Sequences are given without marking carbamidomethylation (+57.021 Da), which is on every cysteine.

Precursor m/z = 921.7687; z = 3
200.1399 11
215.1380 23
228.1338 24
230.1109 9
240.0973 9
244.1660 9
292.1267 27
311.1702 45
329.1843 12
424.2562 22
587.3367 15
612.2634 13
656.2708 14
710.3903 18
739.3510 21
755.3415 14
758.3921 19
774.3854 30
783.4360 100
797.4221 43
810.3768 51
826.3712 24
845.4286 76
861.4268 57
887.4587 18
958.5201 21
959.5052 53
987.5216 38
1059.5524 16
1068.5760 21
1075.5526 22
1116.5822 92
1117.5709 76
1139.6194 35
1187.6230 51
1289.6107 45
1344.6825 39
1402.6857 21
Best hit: EIM(ox)EHVAPAGSM(ox)YQAGTLSGNPLAMR 90%
Calculated mass: 2762.2826 Da | Error: +0.6 ppm | Matched intensity: 29% | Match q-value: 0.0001 | Protein match: glutamate-1-semialdehyde 2,1-aminomutase (PANT1444_LOCUS16460, A0A7S0F5C6) | Species: Phaeocystis antarctica | Residues the ladder does not order: E1-H5, P8-Q14, G20-N21, P22-R26
Fragment assignments:
  1116.5822 y11
  845.4286 y8
  1187.6230 y12
  826.3712 b7
  215.1380 a2
  958.5201 y9
  758.3921 y7
  1059.5524 y10
  587.3367 y5
  656.2708 b5
  755.3415 b6

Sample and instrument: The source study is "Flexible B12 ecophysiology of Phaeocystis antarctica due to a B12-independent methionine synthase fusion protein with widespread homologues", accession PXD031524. Species sampled: Phaeocystis antarctica. Tryptic digests of culture proteins; trap and C18 reverse-phase nano-LC (140 min gradient) on a Q Exactive Orbitrap, data-dependent top-10 MS2, label-free. The protease here was trypsin. Instrument | Q Exactive.